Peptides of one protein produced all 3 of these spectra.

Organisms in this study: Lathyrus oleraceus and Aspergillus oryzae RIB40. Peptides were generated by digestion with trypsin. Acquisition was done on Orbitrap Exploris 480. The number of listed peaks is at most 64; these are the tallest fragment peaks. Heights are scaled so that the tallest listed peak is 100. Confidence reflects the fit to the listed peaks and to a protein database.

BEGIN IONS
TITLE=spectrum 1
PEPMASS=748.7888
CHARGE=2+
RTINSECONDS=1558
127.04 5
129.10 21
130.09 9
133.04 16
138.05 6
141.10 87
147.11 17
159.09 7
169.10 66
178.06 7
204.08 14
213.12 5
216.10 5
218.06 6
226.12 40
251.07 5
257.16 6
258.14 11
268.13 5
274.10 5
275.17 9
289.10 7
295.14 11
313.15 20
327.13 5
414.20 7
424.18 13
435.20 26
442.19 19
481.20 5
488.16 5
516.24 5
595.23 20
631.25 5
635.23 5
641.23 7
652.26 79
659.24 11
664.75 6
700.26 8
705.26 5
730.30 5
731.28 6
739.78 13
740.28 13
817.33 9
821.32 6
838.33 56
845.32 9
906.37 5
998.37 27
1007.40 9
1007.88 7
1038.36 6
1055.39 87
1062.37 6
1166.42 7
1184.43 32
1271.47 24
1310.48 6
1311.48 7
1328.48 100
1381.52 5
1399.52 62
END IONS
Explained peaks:
  129.10 y1-H2O
  130.09 y1-NH3
  133.04 imm C(cam)
  141.10 a2
  147.11 y1
  159.09 imm W
  169.10 b2
  216.10 int(AGS)
  218.06 int(GC[Carbamidomethyl])
  226.12 b3
  257.16 y2-H2O
  258.14 y2-NH3
  274.10 int(GSE)
  275.17 y2
  289.10 int(C[Carbamidomethyl]Q)
  295.14 b4-H2O
  313.15 b4
  414.20 a5
  424.18 b5-H2O
  435.20 y3
  442.19 b5
  481.20 b6-H2O
  595.23 y4
  635.23 y5-NH3
  641.23 b7-H2O
  652.26 y5
  659.24 b7
  664.75 y11^2
  700.26 y12^2
  739.78 p-H2O^2
  740.28 p-NH3^2
  817.33 a8
  838.33 y6
  845.32 b8
  998.37 y7
  1038.36 y8-NH3
  1055.39 y8
  1062.37 b10
  1166.42 y9-H2O
  1184.43 y9
  1271.47 y10
  1310.48 y11-H2O
  1311.48 y11-H2O isotope
  1328.48 y11
  1381.52 y12-H2O
  1399.52 y12
Candidate sequences:
1. PAGSEGC[Carbamidomethyl]WGC[Carbamidomethyl]C[Carbamidomethyl]QK - 99%

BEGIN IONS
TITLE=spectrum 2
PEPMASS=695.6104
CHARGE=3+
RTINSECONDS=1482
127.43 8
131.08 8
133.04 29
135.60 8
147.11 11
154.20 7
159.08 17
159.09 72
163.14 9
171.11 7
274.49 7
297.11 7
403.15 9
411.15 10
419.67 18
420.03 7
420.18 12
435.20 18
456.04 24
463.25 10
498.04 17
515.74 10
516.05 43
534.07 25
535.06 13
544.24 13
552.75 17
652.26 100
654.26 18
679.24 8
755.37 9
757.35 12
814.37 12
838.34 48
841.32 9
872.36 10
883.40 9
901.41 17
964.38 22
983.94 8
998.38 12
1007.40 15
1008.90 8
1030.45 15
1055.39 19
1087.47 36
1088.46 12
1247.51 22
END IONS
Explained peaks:
  131.08 a2
  133.04 imm C(cam)
  147.11 y1
  159.08 b2
  159.09 imm W
  403.15 b4
  411.15 y6-NH3^2
  419.67 y6^2
  435.20 y3
  544.24 b11^2
  652.26 y5
  757.35 b7
  814.37 b8
  838.34 y6
  883.40 b9-H2O
  901.41 b9
  998.38 y7
  1007.40 y17^2
  1030.45 b10
  1055.39 y8
  1087.47 b11
  1247.51 b12
Candidate sequences:
1. ASDERPTGSEGC[Carbamidomethyl]WGC[Carbamidomethyl]C[Carbamidomethyl]QK - 99%

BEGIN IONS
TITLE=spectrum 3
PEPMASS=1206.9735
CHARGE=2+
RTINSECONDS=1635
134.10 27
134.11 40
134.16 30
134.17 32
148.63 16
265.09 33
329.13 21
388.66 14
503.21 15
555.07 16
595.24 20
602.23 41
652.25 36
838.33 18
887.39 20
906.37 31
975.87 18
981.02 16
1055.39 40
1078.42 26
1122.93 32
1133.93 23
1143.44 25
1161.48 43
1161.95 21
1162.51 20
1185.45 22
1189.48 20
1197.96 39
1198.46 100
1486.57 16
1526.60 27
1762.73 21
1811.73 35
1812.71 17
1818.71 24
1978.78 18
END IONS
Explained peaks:
  329.13 b3
  595.24 y4
  602.23 b6
  652.25 y5
  838.33 y6
  906.37 y15^2
  1055.39 y8
  1122.93 y19^2
  1133.93 b20^2
  1197.96 p-H2O^2
  1198.46 p-NH3^2
  1526.60 y13
  1811.73 y15
  1818.71 b17
  1978.78 b18
Candidate sequences:
1. PAC[Carbamidomethyl]ASDERPTGSEGC[Carbamidomethyl]WGC[Carbamidomethyl]C[Carbamidomethyl]QK - 99%

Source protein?
AsorizinA (oeiA, A0A0H5BJN0, Aspergillus oryzae).

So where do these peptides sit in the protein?
PACASDERPTGSEGCWGCCQK (37-57), ASDERPTGSEGCWGCCQK (40-57), PAGSEGCWGCCQK (87-99).

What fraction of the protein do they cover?
The peptides cover 34 of the 141 residues, i.e. 24%.